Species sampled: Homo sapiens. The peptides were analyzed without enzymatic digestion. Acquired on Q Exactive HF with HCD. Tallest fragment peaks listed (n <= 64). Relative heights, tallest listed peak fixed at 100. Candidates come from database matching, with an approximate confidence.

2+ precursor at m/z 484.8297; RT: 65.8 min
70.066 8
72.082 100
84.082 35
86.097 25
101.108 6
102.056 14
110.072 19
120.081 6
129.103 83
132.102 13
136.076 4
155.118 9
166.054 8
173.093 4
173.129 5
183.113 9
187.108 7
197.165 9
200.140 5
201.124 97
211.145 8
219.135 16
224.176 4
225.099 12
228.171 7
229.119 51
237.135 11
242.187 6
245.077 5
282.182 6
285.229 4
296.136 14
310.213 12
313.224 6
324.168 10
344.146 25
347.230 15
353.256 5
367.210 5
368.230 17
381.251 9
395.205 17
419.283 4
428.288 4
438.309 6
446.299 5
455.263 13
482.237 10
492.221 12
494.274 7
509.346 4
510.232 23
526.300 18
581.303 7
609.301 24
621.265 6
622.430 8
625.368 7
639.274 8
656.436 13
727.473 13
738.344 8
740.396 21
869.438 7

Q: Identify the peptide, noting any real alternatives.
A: KIAPLVKSL - 0.99

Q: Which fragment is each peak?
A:
- 70.066: imm(P)
- 72.082: imm(V)
- 84.082: imm(K-NH3)
- 86.097: imm(L/I)
- 101.108: a1
- 132.102: y1
- 201.124: y2-H2O
- 219.135: y2
- 224.176: b2-H2O
- 242.187: b2
- 282.182: internal IAP
- 285.229: a3
- 310.213: internal PLV
- 313.224: b3
- 347.230: y3
- 381.251: internal APLV
- 419.283: b8 2+
- 428.288: y4-H2O
- 438.309: internal PLVK
- 446.299: y4
- 622.430: b6
- 656.436: y6
- 727.473: y7
Probable second peptide in the scan: VEDVASHVL (2+, m/z 484.76): b2 229.119, b3 344.146, y3 368.230, y4 455.263, y5 526.300, y6 625.368, b7 738.344, y7 740.396, y8 869.438